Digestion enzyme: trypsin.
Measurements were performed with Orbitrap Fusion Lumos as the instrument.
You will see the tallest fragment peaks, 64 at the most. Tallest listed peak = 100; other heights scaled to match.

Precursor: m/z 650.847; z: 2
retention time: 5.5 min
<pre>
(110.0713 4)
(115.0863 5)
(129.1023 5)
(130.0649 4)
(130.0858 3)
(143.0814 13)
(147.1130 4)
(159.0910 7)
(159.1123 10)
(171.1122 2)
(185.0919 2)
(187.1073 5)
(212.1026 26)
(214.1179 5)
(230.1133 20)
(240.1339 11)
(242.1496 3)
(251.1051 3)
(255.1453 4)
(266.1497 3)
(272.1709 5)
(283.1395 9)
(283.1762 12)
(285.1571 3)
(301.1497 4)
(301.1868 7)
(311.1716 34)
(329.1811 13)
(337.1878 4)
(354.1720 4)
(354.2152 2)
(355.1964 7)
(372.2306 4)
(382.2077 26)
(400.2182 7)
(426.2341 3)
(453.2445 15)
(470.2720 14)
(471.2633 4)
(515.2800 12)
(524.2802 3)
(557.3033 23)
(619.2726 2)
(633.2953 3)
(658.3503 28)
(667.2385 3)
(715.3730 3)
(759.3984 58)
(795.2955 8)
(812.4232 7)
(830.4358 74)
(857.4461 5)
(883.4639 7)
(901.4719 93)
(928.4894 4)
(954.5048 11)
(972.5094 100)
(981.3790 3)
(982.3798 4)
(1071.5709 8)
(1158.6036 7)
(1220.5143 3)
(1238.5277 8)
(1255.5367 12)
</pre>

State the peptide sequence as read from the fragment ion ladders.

For the precursor at m/z 650.847 in charge state 2+, the neutral mass is 1299.679 Da.

Beginning at water plus a proton (19.018), read the y ions from the C-terminus:
y2 272.1709: +253.1531 = perhaps P + R (order unknown)
y4 470.2720: +198.1011 = perhaps P + T (order unknown)
y5 557.3033: +87.0313 = S
y6 658.3503: +101.0470 = T
y7 759.3984: +101.0481 = T
y8 830.4358: +71.0374 = A
y9 901.4719: +71.0361 = A
y10 972.5094: +71.0375 = A
y11 1071.5709: +99.0615 = V
y12 1158.6036: +87.0327 = S
From: last y ion; to: whole peptide (MH+); difference: 142.08 = perhaps A + A

The b-ion series, read from the N-terminus, with a start of 1.007 (one proton):
b2 143.0814: +142.0741 = perhaps A + A
b3 230.1133: +87.0319 = S
b4 329.1811: +99.0678 = V
b5 400.2182: +71.0371 = A

Result: (142.0741 Da)SVAAATTS(198.1011 Da)(253.1531 Da), incomplete where a mass is shown.

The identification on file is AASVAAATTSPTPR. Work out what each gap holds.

142.0741 = AA (calculated 142.074)
198.1011 = PT (calculated 198.100)
253.1531 = PR (calculated 253.154)
Whole peptide: calculated 1299.678 Da, measured 1299.679.

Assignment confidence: almost certain
Identified fragments: y2 = 272.1709, y4 = 470.2720, y5 = 557.3033, y6 = 658.3503, y7 = 759.3984, y8 = 830.4358, y9 = 901.4719, y10 = 972.5094, y11 = 1071.5709, y12 = 1158.6036, b2 = 143.0814, b3 = 230.1133, b4 = 329.1811, b5 = 400.2182, y2-NH3 = 255.1453, y8-H2O = 812.4232, y9-H2O = 883.4639, y10-H2O = 954.5048, b3-H2O = 212.1026, b4-H2O = 311.1716, b5-H2O = 382.2077, b6-H2O = 453.2445, b7-H2O = 524.2802, a2 = 115.0863, a4 = 301.1868, int. SV-CO = 159.1123, int. VA = 171.1122, int. SP = 185.0919, int. SV = 187.1073, int. AAA = 214.1179, int. VAA = 242.1496